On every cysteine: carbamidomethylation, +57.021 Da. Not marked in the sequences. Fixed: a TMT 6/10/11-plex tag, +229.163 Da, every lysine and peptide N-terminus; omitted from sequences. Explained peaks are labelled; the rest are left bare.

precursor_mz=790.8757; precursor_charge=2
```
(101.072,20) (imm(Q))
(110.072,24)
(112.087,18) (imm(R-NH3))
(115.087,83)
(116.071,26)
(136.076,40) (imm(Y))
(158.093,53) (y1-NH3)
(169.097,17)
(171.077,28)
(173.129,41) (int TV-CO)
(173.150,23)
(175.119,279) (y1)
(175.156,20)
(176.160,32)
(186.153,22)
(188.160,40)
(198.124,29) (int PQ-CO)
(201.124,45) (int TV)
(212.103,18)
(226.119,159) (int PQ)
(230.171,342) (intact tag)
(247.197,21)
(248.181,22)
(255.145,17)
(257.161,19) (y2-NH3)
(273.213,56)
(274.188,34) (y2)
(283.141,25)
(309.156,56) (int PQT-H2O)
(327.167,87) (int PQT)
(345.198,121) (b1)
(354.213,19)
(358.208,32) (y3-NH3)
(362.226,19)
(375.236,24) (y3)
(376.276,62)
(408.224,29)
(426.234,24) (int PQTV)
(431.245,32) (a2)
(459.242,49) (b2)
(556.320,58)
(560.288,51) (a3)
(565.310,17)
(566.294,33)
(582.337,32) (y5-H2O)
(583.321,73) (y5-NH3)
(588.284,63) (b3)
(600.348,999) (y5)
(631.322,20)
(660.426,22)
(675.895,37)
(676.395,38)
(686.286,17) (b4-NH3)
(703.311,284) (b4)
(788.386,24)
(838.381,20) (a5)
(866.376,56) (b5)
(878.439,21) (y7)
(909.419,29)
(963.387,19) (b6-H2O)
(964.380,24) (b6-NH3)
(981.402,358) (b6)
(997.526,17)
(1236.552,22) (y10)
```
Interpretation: DNEDYDPQTVR (near certain)
Modifications: only the fixed ones | Chemical formula: C63[13C]4H102N17[15N]O26 | Calculated monoisotopic mass: 1579.7317 Da | Share of listed intensity explained: 80% | Bond coverage: 9 of 10 | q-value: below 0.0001 | Taxon: Mus musculus | Order not shown by the fragments: P7-Q8

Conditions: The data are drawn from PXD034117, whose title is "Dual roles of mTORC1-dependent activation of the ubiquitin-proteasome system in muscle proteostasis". The material is from Mus musculus. Sample conditions: material: skeletal muscle. The digest was prepared with trypsin. The experiment used Q Exactive HF as its mass spectrometer.